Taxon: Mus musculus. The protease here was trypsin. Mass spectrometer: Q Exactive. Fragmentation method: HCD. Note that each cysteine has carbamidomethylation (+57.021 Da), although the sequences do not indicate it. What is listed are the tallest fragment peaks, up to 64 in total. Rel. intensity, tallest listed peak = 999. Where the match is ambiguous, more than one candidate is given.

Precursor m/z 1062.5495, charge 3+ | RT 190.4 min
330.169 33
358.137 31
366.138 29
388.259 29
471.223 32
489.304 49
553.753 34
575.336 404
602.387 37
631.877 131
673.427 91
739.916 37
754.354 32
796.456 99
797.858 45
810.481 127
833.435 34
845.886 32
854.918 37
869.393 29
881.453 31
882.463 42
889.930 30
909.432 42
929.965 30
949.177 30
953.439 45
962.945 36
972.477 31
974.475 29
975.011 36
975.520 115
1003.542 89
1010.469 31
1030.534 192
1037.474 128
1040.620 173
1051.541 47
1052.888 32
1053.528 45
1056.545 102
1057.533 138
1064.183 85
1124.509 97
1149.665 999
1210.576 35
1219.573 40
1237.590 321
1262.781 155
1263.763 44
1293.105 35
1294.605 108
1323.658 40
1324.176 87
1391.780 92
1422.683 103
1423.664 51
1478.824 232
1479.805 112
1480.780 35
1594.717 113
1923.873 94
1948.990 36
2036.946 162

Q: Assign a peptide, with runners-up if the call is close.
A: ETYMRINESIGQGDLSELPELHALTAGLK
Confidence: 99%

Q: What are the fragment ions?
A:
- y4, 388.259
- y5, 489.304
- y6, 602.387
- y7, 673.427
- y8, 810.481
- y11, 1149.665
- y11++, 575.336
- y12++, 631.877
- y13, 1391.780
- y14, 1478.824
- y14++, 739.916
- y15++, 796.456
- y19++, 975.011
- b8, 1037.474
- b9, 1124.509
- b10, 1237.590
- b11, 1294.605
- b12, 1422.683
- b14, 1594.717
- b14++, 797.858
- b17, 1923.873
- b18, 2036.946
- b9-H2O++, 553.753
- b10-H2O, 1219.573
- b15-NH3++, 845.886
- b17-H2O++, 953.439
- b18-NH3++, 1010.469
- prec-H2O+++, 1056.545
- internal ESI, 330.169
- internal GQGD, 358.137